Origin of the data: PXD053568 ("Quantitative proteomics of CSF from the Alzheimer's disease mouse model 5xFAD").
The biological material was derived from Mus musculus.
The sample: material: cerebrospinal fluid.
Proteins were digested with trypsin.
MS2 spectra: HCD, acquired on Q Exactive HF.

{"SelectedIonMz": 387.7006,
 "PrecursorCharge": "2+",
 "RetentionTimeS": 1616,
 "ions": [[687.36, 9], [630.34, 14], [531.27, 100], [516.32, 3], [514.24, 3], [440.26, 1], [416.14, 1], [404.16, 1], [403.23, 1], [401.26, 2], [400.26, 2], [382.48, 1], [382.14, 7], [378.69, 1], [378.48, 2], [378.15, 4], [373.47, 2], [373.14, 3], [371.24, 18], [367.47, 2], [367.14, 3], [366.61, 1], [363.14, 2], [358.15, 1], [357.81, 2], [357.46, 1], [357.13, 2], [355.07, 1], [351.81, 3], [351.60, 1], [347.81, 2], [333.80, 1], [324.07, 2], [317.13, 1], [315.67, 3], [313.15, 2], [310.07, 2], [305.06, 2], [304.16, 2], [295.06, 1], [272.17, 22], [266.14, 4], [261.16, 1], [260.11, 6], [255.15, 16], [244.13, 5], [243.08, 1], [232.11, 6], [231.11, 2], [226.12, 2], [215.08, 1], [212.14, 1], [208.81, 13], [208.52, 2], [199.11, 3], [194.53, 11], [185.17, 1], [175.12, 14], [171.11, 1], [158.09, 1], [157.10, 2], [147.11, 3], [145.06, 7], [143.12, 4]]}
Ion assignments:
mz,ion
531.27,y4
272.17,y2
371.24,y3
255.15,y2-NH3
630.34,y5
175.12,y1
687.36,y6
145.06,b2
260.11,int. VC[Carbamidomethyl]
232.11,int. VC[Carbamidomethyl]-CO
244.13,b3
266.14,y4(2+)
315.67,y5(2+)
514.24,y4-NH3
157.10,int. GV
226.12,b3-H2O
158.09,y1-NH3
317.13,int. GVC[Carbamidomethyl]
404.16,b4
378.69,parent-H2O(2+)
Proposed peptides:
1) SGVC[Carbamidomethyl]VPR, probability 0.99
Mods: carbamidomethylation on C4 | Formula: C31H55N11O10S | Mass error: +1.6 ppm | Intensity explained: 68% | Bonds covered: 6 of 6 | Order not shown by the fragments: none